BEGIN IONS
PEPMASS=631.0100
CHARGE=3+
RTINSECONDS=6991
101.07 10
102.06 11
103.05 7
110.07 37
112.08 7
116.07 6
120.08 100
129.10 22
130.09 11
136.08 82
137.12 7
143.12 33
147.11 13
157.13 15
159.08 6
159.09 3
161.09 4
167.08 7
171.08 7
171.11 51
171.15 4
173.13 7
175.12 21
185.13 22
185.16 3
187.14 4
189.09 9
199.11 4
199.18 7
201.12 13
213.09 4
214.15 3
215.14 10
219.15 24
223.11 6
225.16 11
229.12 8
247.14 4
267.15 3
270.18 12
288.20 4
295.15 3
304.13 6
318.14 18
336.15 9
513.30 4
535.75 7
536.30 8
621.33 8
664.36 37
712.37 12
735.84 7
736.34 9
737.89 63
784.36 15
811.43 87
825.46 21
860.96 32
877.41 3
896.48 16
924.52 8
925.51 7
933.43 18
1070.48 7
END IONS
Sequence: VAVFFSNTPTRASPQLR
Confidence in the match: 0.99
Modified residues: none; Calculated monoisotopic mass: 1890.0112 Da; Error: -1.6 ppm; Share of listed intensity explained: 50%; Protein match: Collagen alpha-3(VI) chain (COL6A3, P12111); Residues: 2511-2527
Ion assignments:
y1	175.12
y2	288.20
y9++	513.30
y12++	664.36
y13++	737.89
y14++	811.43
y15++	860.96
y16++	896.48
b2	171.11
b3	270.18
a2	143.12
internal AS	159.08
internal TP	199.11
internal VF-CO	219.15
internal VF	247.14
internal FF-CO	267.15
internal FF	295.15
immonium Q	101.07
immonium F	120.08

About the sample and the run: Sample species: Homo sapiens. Conditions of this sample: material: formalin-fixed paraffin-embedded tumor tissue; clinical group: diffuse large B-cell lymphoma; mixed: patient tumor and super-SILAC cell line standard; extract: tryptic peptides, strong anion exchange fractionation. Protein digestion was performed with trypsin. Fragmentation used: HCD.